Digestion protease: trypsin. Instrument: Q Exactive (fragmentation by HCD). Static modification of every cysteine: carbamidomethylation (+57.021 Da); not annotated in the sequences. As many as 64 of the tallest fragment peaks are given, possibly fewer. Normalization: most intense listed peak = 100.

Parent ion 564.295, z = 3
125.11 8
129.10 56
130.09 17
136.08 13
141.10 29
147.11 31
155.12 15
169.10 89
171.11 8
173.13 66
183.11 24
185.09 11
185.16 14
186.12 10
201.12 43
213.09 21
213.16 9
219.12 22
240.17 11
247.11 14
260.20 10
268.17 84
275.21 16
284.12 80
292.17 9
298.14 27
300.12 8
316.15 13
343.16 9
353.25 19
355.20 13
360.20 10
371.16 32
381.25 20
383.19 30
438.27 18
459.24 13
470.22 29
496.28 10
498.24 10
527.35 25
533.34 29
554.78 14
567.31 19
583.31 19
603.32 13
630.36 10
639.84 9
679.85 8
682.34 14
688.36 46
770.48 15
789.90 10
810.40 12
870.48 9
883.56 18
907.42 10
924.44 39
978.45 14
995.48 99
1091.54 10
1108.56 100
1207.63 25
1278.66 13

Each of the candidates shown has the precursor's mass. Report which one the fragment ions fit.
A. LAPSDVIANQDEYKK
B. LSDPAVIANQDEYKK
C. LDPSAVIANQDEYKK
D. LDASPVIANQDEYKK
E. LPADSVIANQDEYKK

Answer: B

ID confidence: 99%
What each peak is:
m/z 129.10: y1-H2O
m/z 130.09: y1-NH3
m/z 136.08: imm. Y
m/z 141.10: int PA-CO
m/z 147.11: y1
m/z 169.10: int PA
m/z 171.11: int AV
m/z 173.13: a2
m/z 183.11: b2-H2O
m/z 185.09: int DP-CO
m/z 185.16: int VI-CO
m/z 201.12: b2
m/z 213.09: int DP
m/z 213.16: int VI
m/z 268.17: int PAV
m/z 275.21: y2
m/z 284.12: int DPA
m/z 292.17: int YK
m/z 298.14: b3-H2O
m/z 300.12: int SDP
m/z 316.15: b3
m/z 371.16: int SDPA
m/z 381.25: int PAVI
m/z 383.19: int DPAV
m/z 438.27: y3
m/z 459.24: y12 3+
m/z 498.24: y8 2+
m/z 554.78: y9 2+
m/z 567.31: y4
m/z 583.31: b6
m/z 639.84: y11 2+
m/z 679.85: y12-NH3 2+
m/z 682.34: y5
m/z 688.36: y12 2+
m/z 810.40: y6
m/z 907.42: y7-NH3
m/z 924.44: y7
m/z 978.45: y8-NH3
m/z 995.48: y8
m/z 1091.54: y9-NH3
m/z 1108.56: y9
m/z 1207.63: y10
m/z 1278.66: y11